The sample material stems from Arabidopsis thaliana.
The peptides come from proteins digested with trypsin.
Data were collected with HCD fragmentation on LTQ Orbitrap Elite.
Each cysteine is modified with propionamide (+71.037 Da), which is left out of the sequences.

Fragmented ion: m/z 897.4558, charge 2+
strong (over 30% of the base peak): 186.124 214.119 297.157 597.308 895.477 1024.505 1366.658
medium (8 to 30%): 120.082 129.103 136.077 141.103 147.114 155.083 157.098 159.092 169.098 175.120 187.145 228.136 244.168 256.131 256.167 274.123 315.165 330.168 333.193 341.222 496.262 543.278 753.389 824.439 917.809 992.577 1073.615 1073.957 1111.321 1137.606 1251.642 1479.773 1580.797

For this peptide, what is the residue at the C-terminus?
It is lysine (K).

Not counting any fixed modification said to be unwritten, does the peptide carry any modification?
No.

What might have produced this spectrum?
#1 NVTLDNLEAAGVTYWK (99%)

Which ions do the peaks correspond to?
129.10 y1-H2O, 136.08 imm(Y), 147.11 y1, 157.10 int(GV), 159.09 imm(W), 186.12 a2, 214.12 b2, 228.14 int(NL), 297.16 b3-H2O, 315.17 b3, 330.17 int(TLD), 333.19 y2, 496.26 y3, 543.28 b5, 597.31 y4, 753.39 y6, 824.44 y7, 895.48 y8, 1024.51 y9, 1137.61 y10, 1251.64 y11, 1366.66 y12, 1479.77 y13, 1580.80 y14

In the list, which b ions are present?
b2, b3 and b5.

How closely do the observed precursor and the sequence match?
The m/z should be 897.4571 in theory, so the error is -1.4 ppm.

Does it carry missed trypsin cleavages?
Zero missed sites.

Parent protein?
Vegetative storage protein 2 (VSP2, O82122), residues 188 to 203 (other genes whose proteins hold it: 2).